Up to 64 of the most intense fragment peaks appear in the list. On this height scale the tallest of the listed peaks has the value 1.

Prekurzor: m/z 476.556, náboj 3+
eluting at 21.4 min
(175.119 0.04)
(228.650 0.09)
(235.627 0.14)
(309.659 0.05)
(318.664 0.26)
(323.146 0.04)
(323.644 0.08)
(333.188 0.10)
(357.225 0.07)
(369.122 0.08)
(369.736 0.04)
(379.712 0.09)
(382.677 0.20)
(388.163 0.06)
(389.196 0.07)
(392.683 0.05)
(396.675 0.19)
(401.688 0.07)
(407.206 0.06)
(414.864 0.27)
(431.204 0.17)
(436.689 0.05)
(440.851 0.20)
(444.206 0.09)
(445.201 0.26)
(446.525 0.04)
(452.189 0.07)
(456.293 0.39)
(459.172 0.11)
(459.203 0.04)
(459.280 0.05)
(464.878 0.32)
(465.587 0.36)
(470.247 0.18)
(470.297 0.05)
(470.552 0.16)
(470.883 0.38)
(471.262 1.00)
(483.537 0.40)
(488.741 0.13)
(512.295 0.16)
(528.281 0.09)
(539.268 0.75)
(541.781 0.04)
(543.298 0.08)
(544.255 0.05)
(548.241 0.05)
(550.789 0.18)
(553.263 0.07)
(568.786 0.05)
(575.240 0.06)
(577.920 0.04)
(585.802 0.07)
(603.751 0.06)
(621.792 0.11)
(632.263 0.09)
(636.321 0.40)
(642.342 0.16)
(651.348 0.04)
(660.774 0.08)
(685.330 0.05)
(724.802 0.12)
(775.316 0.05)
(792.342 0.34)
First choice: ANHEGPWPS(-18.01)HGTR (probable, 90%)
PTMs: dehydration on S9; Explained intensity: 43%; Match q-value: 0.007; Protein's organism: Mus musculus; Neutral mass: 1426.646 Da; Order taken from the database: A1-N2, G5-W7, G11-T12
Ion assignments: 175.119 = y1 | 333.188 = y3 | 470.247 = y4 | 235.627 = y4²⁺ | 539.268 = y5 | 636.321 = y6 | 318.664 = y6²⁺ | 488.741 = y9²⁺ | 553.263 = y10²⁺ | 621.792 = y11²⁺ | 414.864 = y11³⁺ | 323.146 = b3 | 452.189 = b4 | 792.342 = b7 | 396.675 = b7²⁺ | 445.201 = b8²⁺ | 548.241 = b10²⁺ | 309.659 = y6-H2O²⁺ | 544.255 = y10-H2O²⁺ | 775.316 = b7-NH3 | 388.163 = b7-NH3²⁺ | 436.689 = b8-NH3²⁺ | 470.552 = prec-H2O³⁺ | 470.883 = prec-NH3³⁺

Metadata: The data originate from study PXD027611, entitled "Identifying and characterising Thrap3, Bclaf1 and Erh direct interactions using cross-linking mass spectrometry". The biological source of the sample is Mus musculus. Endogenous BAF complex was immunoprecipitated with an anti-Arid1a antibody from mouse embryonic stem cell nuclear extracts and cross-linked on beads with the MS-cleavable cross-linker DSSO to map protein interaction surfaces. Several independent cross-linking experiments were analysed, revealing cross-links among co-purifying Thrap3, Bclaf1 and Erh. Conditions of this sample: strain: mouse embryonic stem cells; material: nuclear extract; treatment: DSSO cross-linking; extract: anti-ARID1A immunoprecipitation, high-pH reversed-phase fractionated. The digest was prepared with trypsin. The mass spectrometer used was Orbitrap Fusion Lumos, with CID as the fragmentation method.